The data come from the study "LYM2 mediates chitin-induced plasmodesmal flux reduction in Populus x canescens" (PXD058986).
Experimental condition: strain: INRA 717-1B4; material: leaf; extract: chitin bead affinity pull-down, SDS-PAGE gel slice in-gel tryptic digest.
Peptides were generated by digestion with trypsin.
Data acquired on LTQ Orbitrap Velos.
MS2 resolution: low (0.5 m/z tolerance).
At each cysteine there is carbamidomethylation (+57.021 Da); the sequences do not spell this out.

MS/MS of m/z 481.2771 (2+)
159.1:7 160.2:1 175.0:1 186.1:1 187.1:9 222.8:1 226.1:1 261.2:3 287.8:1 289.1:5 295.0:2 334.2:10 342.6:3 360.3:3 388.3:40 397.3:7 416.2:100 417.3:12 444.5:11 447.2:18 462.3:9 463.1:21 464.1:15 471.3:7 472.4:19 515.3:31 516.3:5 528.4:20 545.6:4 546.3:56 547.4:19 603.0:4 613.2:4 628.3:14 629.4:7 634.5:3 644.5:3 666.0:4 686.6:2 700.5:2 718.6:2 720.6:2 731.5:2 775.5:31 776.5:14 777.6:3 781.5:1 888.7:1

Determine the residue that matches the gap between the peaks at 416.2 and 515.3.
The gap amounts to 99.1; the matching residue is valine (V) at residue mass 99.1.

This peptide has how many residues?
The peptide is 9 residues long.

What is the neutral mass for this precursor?
In daltons, 960.540, from (m/z − 1.00728) × 2.

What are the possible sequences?
SVFLVPSGR
Confidence: 0.99

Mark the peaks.
159.1 -> a2+, 187.1 -> b2+, 334.2 -> b3+, 388.3 -> y7++, 416.2 -> y4+, 417.3 -> y4+ 13C, 447.2 -> b4+, 472.4 -> precursor-H2O++, 515.3 -> y5+, 516.3 -> y5+ 13C, 528.4 -> b5-H2O+, 546.3 -> b5+, 547.4 -> b5+ 13C, 628.3 -> y6+, 629.4 -> y6+ 13C, 775.5 -> y7+, 776.5 -> y7+ 13C

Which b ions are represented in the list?
b2, b3, b4 and b5.

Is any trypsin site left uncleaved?
None present.

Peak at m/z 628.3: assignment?
The signal at m/z 628.3 is annotated y6+: the last 6 residues (LVPSGR), charge 1+.

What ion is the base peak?
m/z 416.2, ion y4+, the last 4 residues (PSGR), charge 1+.